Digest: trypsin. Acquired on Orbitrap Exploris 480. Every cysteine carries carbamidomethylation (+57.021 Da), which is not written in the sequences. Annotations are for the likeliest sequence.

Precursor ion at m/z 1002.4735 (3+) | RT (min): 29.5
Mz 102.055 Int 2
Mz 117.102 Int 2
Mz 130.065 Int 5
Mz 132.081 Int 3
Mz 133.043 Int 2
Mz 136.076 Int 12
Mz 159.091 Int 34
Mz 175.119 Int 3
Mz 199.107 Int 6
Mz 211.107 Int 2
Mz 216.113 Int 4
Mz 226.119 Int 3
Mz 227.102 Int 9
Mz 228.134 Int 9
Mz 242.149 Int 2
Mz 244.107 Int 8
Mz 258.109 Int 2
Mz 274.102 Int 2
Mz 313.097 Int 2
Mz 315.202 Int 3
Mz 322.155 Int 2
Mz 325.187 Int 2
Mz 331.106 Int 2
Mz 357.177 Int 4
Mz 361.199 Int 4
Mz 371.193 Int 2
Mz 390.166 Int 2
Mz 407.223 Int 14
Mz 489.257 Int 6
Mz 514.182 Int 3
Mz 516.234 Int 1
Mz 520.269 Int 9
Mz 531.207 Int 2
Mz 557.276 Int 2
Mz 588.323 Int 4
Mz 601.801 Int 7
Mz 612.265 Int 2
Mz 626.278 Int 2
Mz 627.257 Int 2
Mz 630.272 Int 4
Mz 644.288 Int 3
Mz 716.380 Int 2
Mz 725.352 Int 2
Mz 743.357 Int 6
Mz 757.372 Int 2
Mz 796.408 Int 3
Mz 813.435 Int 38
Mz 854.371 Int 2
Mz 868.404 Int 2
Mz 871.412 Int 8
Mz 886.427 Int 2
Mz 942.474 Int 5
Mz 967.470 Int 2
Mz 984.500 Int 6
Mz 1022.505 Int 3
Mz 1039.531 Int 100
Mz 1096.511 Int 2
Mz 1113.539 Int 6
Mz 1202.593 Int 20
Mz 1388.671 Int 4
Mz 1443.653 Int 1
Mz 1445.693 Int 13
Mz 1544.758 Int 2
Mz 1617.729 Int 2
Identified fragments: [(175.119, "y1"), (361.199, "y2"), (489.257, "y3"), (588.323, "y4"), (716.380, "y5"), (813.435, "y6"), (407.223, "y6^2"), (942.474, "y7"), (1039.531, "y8"), (520.269, "y8^2"), (1202.593, "y9"), (601.801, "y9^2"), (1388.671, "y10"), (1445.693, "y11"), (1544.758, "y12"), (228.134, "b2"), (357.177, "b3"), (630.272, "b6"), (743.357, "b7"), (871.412, "b8"), (984.500, "b9"), (1113.539, "b10"), (1617.729, "b15"), (796.408, "y6-NH3"), (1022.505, "y8-NH3"), (211.107, "b2-NH3"), (612.265, "b6-H2O"), (725.352, "b7-H2O"), (967.470, "b9-NH3"), (1096.511, "b10-NH3"), (199.107, "internal PE-CO"), (216.113, "internal GW-CO"), (226.119, "internal PQ"), (227.102, "internal PE"), (242.149, "internal IQ"), (244.107, "internal GW"), (258.109, "internal QE"), (274.102, "internal ESG"), (325.187, "internal PQV"), (371.193, "internal EIQ"), (390.166, "internal YPE"), (102.055, "Imm-E"), (133.043, "Imm-C(cam)"), (136.076, "Imm-Y"), (159.091, "Imm-W")]
Peptide call: VQESGEIQLECTSVGWYPEPQVQWR
Assignment confidence: secure
Modified residues: only the fixed ones | Chemical formula: C133H197N35O43S | Order not shown by the fragments: V1-Q2, S4-E6, C11-S13